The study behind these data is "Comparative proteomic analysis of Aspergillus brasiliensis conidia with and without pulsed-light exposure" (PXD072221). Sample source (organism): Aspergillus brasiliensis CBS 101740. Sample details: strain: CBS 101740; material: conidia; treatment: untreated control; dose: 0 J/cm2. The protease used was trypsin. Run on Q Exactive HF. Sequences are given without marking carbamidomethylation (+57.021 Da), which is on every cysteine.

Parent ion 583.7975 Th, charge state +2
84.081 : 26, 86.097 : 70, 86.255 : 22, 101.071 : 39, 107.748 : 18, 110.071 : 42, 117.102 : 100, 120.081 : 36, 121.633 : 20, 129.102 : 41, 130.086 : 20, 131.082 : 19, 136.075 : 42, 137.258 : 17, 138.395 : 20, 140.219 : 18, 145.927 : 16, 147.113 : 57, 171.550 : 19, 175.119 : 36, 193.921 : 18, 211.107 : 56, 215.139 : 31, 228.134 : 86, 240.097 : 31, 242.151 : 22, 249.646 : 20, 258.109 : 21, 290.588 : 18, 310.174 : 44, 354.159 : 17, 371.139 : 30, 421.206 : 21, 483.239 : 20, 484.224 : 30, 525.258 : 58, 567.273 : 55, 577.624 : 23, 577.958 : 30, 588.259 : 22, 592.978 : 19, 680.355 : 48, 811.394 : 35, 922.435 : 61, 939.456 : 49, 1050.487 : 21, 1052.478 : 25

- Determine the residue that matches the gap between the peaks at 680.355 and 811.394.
  The residue matching the gap of 131.039 is methionine (M), residue mass 131.040.

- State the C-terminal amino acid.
  The residue is lysine (K).

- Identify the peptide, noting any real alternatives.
  VQQMLQEYK
Probability correct: 0.99

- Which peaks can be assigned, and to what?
  228.13 is b2; 86.10 is imm L/I; 922.44 is y7-NH3; 525.26 is y8-H2O++; 147.11 is y1; 211.11 is b2-NH3; 567.27 is y4; 939.46 is y7; 680.36 is y5; 310.17 is y2; 136.08 is imm Y; 129.10 is y1-H2O; 101.07 is imm Q; 811.39 is y6; 240.10 is int QE-H2O; 84.08 is imm K-NH3; 242.15 is int LQ; 258.11 is int QE; 1050.49 is y8-NH3; 421.21 is y3-H2O; 130.09 is y1-NH3